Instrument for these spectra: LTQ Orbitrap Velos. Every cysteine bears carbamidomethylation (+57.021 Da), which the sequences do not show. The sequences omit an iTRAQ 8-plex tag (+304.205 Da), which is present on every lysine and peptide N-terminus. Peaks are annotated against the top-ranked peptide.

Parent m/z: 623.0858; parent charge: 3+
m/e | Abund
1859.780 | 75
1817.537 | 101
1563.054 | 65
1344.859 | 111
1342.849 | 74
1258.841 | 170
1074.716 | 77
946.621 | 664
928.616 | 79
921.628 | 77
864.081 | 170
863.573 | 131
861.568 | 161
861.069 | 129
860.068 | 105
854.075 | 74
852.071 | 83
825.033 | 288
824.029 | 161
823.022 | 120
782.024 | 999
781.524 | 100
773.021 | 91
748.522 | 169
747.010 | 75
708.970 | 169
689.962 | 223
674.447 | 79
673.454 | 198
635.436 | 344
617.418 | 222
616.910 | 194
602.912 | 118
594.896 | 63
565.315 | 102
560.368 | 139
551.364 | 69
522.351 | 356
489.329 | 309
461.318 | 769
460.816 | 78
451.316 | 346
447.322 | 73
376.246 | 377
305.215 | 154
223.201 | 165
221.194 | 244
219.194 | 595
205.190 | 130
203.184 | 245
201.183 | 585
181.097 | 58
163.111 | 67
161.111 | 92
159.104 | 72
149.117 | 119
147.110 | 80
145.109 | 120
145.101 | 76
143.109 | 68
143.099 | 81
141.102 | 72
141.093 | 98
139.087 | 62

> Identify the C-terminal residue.
K, lysine.

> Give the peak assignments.
305.215 cleaved tag, 376.246 b(1), 451.316 y(1), 461.318 b(3)++, 489.329 b(2), 522.351 y(2), 551.364 b(5)-H2O++, 560.368 b(5)++, 616.910 b(6)++, 617.418 y(3)-H2O, 635.436 y(3), 673.454 b(7)++, 689.962 y(7)++, 708.970 b(8)++, 748.522 y(4), 921.628 b(3), 928.616 y(6)-H2O, 946.621 y(6)

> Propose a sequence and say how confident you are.
AIKPTILAK
Estimated confidence: very strong

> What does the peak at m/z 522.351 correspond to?
The ion at m/z 522.351 is y(2), corresponding to the last 2 residues (AK), charge 1+.

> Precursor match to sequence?
m/z calculated: 623.0884. Resulting error: -4.2 ppm.

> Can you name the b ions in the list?
b1, b2, b3, b5, b6, b7 and b8.